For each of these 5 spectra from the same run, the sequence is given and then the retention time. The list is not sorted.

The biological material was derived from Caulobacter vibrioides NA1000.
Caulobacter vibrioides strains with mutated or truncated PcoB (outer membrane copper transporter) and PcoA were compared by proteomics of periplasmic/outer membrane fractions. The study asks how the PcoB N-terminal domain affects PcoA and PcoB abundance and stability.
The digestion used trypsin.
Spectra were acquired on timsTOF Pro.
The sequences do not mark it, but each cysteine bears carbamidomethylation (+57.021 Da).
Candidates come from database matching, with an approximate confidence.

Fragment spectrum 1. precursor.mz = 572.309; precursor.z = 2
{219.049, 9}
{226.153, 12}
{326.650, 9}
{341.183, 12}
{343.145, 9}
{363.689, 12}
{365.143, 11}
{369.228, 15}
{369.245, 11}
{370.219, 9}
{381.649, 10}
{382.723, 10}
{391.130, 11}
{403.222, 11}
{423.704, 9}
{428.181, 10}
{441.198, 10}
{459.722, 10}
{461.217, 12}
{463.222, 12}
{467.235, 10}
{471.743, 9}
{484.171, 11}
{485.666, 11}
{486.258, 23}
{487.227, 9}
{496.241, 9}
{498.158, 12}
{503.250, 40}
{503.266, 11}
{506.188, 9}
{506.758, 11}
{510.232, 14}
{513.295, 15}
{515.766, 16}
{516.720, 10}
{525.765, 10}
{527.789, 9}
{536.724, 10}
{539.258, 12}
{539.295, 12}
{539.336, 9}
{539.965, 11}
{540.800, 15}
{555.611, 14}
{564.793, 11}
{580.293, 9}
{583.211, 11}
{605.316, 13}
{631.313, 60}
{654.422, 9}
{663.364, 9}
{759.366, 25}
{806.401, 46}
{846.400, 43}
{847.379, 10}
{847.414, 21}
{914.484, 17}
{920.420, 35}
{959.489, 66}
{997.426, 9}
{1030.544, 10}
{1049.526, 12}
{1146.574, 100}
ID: IALSQQAAEGR [99%]
What each peak is: 423.704 -> y8++, 471.743 -> y9-NH3++, 503.250 -> y5, 506.758 -> y10-H2O++, 513.295 -> b5, 515.766 -> y10++, 631.313 -> y6, 759.366 -> y7, 846.400 -> y8, 959.489 -> y9, 1030.544 -> y10
RT: 18.6 min

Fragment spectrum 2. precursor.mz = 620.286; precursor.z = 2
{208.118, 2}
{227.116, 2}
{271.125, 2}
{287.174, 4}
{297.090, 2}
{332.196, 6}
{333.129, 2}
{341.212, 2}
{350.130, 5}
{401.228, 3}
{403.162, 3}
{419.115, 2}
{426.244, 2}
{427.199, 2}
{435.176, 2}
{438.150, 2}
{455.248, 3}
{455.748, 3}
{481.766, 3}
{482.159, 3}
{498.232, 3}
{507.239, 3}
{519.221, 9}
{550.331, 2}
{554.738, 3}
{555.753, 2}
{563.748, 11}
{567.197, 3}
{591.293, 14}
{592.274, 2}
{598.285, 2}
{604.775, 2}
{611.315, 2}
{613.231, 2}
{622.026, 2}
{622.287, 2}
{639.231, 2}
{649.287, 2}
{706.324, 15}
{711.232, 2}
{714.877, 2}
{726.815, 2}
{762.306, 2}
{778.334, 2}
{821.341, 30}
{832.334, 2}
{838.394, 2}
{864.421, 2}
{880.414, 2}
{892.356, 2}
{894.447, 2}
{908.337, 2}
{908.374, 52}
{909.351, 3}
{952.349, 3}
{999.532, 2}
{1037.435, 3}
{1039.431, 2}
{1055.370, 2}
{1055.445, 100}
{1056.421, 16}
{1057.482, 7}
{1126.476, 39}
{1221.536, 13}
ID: IAFSDDMDGLR [99%]
What each peak is: 332.196 -> b3, 519.221 -> y9-H2O++, 554.738 -> y10-H2O++, 563.748 -> y10++, 591.293 -> y5, 649.287 -> b6, 706.324 -> y6, 762.306 -> b7-H2O, 821.341 -> y7, 908.374 -> y8, 1037.435 -> y9-H2O, 1055.445 -> y9, 1126.476 -> y10
RT: 35.9 min

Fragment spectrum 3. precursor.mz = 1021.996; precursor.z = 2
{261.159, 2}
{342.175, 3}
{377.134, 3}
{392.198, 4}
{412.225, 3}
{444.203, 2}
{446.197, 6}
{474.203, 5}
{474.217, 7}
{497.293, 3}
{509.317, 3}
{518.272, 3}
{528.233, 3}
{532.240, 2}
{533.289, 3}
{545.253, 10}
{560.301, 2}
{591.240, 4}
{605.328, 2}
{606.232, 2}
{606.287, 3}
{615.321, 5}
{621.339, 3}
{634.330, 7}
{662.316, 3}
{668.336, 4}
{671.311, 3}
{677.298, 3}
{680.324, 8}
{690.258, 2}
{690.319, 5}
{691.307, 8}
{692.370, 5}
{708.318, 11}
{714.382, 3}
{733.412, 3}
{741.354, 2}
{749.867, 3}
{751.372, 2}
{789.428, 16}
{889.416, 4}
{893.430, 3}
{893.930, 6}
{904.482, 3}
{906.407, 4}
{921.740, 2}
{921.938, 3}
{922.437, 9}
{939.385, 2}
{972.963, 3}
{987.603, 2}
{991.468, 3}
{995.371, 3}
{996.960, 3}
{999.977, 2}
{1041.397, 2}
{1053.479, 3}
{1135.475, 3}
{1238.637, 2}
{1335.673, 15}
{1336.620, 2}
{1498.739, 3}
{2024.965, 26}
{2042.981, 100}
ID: VTGTN(+0.98)AYPTFSNPANFNVK [95%]
What each peak is: 474.217 -> b5, 528.233 -> b6-NH3, 545.253 -> b6, 621.339 -> y5, 668.336 -> y12++, 680.324 -> a7, 690.319 -> b7-H2O, 691.307 -> b7-NH3, 692.370 -> y6, 708.318 -> b7, 741.354 -> y13-NH3++, 749.867 -> y13++, 789.428 -> y7, 893.430 -> y16++, 906.407 -> b9, 921.938 -> y17++, 1053.479 -> b10, 1238.637 -> y11, 1335.673 -> y12, 1498.739 -> y13, 2042.981 -> parent
RT: 38.9 min

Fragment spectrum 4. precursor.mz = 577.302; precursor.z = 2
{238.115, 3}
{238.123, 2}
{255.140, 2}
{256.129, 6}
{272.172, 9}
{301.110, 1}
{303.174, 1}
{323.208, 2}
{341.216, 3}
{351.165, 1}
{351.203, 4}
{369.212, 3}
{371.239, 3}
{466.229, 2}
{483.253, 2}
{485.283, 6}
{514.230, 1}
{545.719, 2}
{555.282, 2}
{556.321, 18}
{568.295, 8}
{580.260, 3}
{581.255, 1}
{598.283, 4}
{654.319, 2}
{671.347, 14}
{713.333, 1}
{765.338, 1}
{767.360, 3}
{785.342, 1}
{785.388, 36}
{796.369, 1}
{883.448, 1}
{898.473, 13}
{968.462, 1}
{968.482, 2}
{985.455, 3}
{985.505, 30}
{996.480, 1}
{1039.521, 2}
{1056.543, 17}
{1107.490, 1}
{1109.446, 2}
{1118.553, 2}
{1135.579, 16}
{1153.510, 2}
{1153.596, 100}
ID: PASLNDANVPR [99%]
What each peak is: 238.115 -> b3-H2O, 256.129 -> b3, 272.172 -> y2, 341.216 -> a4, 351.203 -> b4-H2O, 369.212 -> b4, 371.239 -> y3, 466.229 -> b5-NH3, 483.253 -> b5, 485.283 -> y4, 556.321 -> y5, 568.295 -> parent-H2O++, 581.255 -> b6-NH3, 598.283 -> b6, 654.319 -> y6-NH3, 671.347 -> y6, 785.388 -> y7, 898.473 -> y8, 968.482 -> y9-NH3, 985.505 -> y9, 1039.521 -> y10-NH3, 1056.543 -> y10, 1153.596 -> parent
RT: 20.3 min

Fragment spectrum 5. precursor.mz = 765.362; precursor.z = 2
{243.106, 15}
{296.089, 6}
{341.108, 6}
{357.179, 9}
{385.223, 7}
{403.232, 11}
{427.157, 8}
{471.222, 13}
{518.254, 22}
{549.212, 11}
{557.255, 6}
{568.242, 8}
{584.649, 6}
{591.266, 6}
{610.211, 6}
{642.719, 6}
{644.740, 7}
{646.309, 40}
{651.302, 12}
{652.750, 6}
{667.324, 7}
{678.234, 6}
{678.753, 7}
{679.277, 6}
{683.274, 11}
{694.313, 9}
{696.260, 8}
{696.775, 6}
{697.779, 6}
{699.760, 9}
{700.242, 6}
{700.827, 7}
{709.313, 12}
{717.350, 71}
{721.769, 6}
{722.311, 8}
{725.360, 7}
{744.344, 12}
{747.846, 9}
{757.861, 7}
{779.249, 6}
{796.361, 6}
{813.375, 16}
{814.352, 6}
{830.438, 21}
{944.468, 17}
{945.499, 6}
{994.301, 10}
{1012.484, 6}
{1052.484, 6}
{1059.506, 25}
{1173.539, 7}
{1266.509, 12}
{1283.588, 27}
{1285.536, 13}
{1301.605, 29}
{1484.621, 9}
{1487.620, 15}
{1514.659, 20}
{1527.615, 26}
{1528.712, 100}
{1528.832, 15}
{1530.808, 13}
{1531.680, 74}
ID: LDQNN(+0.98)NLAQDDLR [90%] or LDQNNN(+0.98)LAQDDLR [5%]
What each peak is for the first candidate: 357.179 -> b3, 385.223 -> y3-H2O, 403.232 -> y3, 471.222 -> b4, 518.254 -> y4, 568.242 -> b5-H2O, 646.309 -> y5, 651.302 -> y11++, 683.274 -> b6-NH3, 717.350 -> y6, 796.361 -> b7-NH3, 813.375 -> b7, 830.438 -> y7, 944.468 -> y8, 1012.484 -> b9, 1059.506 -> y9, 1173.539 -> y10, 1283.588 -> y11-H2O, 1301.605 -> y11
RT: 23.6 min